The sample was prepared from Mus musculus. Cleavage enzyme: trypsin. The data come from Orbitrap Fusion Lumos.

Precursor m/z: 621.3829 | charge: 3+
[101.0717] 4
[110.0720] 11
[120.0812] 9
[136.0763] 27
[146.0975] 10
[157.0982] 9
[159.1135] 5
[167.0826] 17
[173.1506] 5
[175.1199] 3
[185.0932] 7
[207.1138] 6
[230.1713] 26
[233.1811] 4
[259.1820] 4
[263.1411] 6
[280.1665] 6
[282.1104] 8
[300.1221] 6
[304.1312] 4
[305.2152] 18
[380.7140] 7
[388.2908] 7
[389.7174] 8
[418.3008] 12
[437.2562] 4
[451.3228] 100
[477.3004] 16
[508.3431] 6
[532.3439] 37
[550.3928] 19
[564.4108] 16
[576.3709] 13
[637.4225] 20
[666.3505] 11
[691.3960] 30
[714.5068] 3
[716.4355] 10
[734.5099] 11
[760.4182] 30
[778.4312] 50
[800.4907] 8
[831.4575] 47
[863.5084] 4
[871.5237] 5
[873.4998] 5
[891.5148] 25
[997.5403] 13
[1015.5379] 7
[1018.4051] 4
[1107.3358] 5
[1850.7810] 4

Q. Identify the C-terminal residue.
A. Lysine, symbol K.

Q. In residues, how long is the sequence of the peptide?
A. Residue count: 12.

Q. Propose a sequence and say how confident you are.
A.
#1 (+304.21)-LNPSDPSLIGLK(+304.21), 0.99

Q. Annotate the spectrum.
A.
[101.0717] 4 n/a
[110.0720] 11 n/a
[120.0812] 9 n/a
[136.0763] 27 n/a
[146.0975] 10 n/a
[157.0982] 9 n/a
[159.1135] 5 n/a
[167.0826] 17 n/a
[173.1506] 5 n/a
[175.1199] 3 n/a
[185.0932] 7 n/a
[207.1138] 6 n/a
[230.1713] 26 n/a
[233.1811] 4 n/a
[259.1820] 4 n/a
[263.1411] 6 n/a
[280.1665] 6 n/a
[282.1104] 8 PSD-H2O internal
[300.1221] 6 PSD internal
[304.1312] 4 n/a
[305.2152] 18 cleaved tag
[380.7140] 7 n/a
[388.2908] 7 n/a
[389.7174] 8 n/a
[418.3008] 12 b1
[437.2562] 4 n/a
[451.3228] 100 y1
[477.3004] 16 n/a
[508.3431] 6 n/a
[532.3439] 37 b2
[550.3928] 19 n/a
[564.4108] 16 y2
[576.3709] 13 n/a
[637.4225] 20 n/a
[666.3505] 11 n/a
[691.3960] 30 n/a
[714.5068] 3 n/a
[716.4355] 10 b4
[734.5099] 11 y4
[760.4182] 30 n/a
[778.4312] 50 n/a
[800.4907] 8 n/a
[831.4575] 47 b5
[863.5084] 4 n/a
[871.5237] 5 n/a
[873.4998] 5 n/a
[891.5148] 25 n/a
[997.5403] 13 b7-H2O
[1015.5379] 7 b7
[1018.4051] 4 n/a
[1107.3358] 5 n/a
[1850.7810] 4 n/a
Probably mixed in: (+304.21)-TAVDSLVAYSVK(+304.21) (3+, m/z 621.04): b2 477.30, y2 550.39, b3 576.37, y3 637.42, b4 691.40, b5 778.43, y4 800.49, y5 871.52, b6 891.51